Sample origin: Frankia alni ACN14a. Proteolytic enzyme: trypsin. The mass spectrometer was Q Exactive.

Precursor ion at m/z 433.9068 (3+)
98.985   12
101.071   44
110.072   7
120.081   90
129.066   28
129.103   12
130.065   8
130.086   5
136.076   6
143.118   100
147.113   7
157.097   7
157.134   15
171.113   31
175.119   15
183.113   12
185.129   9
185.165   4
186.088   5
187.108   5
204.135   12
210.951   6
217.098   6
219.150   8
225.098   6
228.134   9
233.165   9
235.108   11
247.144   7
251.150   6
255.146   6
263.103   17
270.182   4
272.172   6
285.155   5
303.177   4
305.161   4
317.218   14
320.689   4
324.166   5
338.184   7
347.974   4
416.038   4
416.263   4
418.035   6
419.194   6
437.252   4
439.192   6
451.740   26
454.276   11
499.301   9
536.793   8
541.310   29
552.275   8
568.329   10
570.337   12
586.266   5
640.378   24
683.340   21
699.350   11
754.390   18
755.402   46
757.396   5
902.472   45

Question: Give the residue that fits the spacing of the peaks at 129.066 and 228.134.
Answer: Difference 99.068, in line with valine (V) (residue mass 99.068).

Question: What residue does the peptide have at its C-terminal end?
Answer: K, that is, lysine.

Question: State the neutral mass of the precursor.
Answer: 1298.699 Da, found by subtracting 1.00728 from the m/z and multiplying the difference by 3.

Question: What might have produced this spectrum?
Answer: {"GAVGIFDVSHLGK": "near certain, 99%"}

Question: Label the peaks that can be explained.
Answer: y1 147.113 | y2 204.135 | y3 317.218 | y4 454.276 | y5 541.310 | y6 640.378 | y6²⁺ 320.689 | y7 755.402 | y8 902.472 | y8²⁺ 451.740 | y10²⁺ 536.793 | b2 129.066 | b3 228.134 | b4 285.155 | y1-H2O 129.103 | y1-NH3 130.086 | y2-NH3 187.108 | y4-NH3 437.252 | a2 101.071 | internal AV-CO 143.118 | internal VG 157.097 | internal AV 171.113 | internal SH 225.098 | internal FD-CO 235.108 | internal HL 251.150 | internal FD 263.103 | internal VGI 270.182 | internal VSH 324.166 | internal SHL 338.184 | internal DVSH 439.192 | immonium H 110.072 | immonium F 120.081

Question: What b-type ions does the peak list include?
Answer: b2, b3 and b4.

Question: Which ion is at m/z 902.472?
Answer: The ion at m/z 902.472 is y8, corresponding to the last 8 residues (FDVSHLGK), charge 1+.

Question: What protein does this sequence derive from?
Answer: Aminomethyltransferase (gcvT, Q0RFF6), residues 46 to 58.

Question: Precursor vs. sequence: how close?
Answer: We calculate m/z 433.9067, so the error is +0.2 ppm.